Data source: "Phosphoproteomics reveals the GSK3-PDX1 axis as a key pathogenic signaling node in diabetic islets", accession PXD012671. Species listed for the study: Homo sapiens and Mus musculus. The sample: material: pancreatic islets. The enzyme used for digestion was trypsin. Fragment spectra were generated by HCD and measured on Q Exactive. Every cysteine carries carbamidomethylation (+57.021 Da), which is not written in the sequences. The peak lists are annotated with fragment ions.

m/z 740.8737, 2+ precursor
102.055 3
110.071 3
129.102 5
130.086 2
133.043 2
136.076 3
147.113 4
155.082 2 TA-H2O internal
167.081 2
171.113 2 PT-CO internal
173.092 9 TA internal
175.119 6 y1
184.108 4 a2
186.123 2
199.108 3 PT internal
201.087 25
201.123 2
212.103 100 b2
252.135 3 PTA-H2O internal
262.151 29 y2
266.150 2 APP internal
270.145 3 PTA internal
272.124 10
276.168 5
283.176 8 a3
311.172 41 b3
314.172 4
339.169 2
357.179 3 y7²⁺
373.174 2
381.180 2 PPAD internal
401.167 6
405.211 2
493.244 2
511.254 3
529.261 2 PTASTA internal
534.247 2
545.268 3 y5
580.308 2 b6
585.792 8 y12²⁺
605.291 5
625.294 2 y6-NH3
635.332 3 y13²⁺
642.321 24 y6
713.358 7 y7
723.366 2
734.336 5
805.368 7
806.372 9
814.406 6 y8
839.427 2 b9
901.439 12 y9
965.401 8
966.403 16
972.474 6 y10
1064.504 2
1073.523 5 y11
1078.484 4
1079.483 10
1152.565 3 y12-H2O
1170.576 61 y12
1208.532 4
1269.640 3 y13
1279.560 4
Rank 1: PNVPTASTAPPADSR
Probability: 0.99
Precursor error: +0.7 ppm
Protein's organism: Homo sapiens
Order taken from the database: P1-N2, P11-D13